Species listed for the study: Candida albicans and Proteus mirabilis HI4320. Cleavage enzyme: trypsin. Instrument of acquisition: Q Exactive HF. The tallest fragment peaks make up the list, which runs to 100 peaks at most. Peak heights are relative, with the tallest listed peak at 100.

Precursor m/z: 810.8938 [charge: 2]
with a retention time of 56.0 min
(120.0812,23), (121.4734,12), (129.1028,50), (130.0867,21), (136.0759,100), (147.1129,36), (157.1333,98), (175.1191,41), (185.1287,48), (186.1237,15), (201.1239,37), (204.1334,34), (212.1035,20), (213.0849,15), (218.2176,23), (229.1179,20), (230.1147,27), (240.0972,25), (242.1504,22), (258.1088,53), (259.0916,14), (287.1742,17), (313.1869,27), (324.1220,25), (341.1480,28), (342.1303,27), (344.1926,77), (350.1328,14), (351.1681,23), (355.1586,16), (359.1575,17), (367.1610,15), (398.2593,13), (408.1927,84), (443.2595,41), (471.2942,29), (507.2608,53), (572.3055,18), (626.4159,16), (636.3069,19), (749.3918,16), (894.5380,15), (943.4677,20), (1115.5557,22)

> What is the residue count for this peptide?
The peptide is 15 residues long.

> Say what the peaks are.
{"y1": 147.11, "y2": 204.13, "y3": 351.17, "y4": 408.19, "y5": 507.26, "y6": 636.31, "y7": 749.39, "b2": 185.13, "b3": 313.19, "y1-H2O": 129.10, "y1-NH3": 130.09, "y2-H2O": 186.12, "y3-CH4SO": 287.17, "y4-CH4SO": 344.19, "y5-CH4SO": 443.26, "y6-CH4SO": 572.31, "y9-CH4SO": 943.47, "y11-CH4SO": 1115.56, "a2": 157.13, "internal-QET-H2O": 341.15, "internal-QET": 359.16}

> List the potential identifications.
AIQETAEELEVGM[Oxidation]GK
Estimated confidence: 0.99
Close rivals: n/a

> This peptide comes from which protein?
Glutamate--tRNA ligase (gltX, B4EZQ7, Proteus mirabilis), residues 410 to 424.